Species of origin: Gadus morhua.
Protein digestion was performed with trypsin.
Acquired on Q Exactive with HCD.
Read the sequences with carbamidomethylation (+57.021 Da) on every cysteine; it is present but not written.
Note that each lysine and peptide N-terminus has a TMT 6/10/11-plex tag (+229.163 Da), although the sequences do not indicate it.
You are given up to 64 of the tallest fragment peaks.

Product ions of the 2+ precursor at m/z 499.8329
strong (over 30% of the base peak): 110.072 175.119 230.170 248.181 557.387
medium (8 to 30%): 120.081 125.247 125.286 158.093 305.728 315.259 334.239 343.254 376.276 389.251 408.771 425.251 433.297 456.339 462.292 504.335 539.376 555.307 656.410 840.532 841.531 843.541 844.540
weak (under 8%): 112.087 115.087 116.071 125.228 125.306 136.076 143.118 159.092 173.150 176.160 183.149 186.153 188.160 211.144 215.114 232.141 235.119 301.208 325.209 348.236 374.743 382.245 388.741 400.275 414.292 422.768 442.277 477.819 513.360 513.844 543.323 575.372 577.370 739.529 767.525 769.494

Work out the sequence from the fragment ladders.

The neutral mass calculated from the precursor m/z 499.8329 and charge 2+ is 997.651 Da.

y series read C-terminus first; origin at water plus a proton (19.018):
y1 175.119: +156.101 = R
y2 232.141: +57.022 = G
y4 442.277: +210.136 = a gap consistent with L/I + P
y5 543.323: +101.046 = T
y6 656.410: +113.087 = L/I
From the last y ion up to MH+: 342.25 = L/I with the terminal +229.16

With a proton (1.007) as the starting point, the b ladder from the N-terminus reads:
b1 343.254: +342.247 = L/I with the terminal +229.16
b2 456.339: +113.085 = L/I
b3 557.387: +101.048 = T
b5 767.525: +210.138 = a gap consistent with L/I + P
The last b ion falls 213.12 short of MH+ minus water, which corresponds to a gap consistent with G + R, or N + V

Together the steps give LLT{210.138}GR, with each open stretch written as its mass. Each L may be isoleucine.

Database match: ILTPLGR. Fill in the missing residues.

210.138 Da is PL, whose residues add up to 210.137.
Calculated mass 997.649 Da; observed 997.651 Da.

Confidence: 95%
Fragment assignments: 112.087 imm R-NH3, 158.093 y1-NH3, 175.119 y1, 215.114 y2-NH3, 230.170 whole tag, 232.141 y2, 315.259 a1, 343.254 b1, 425.251 y4-NH3, 442.277 y4, 456.339 b2, 539.376 b3-H2O, 543.323 y5, 557.387 b3, 656.410 y6, 739.529 a5, 767.525 b5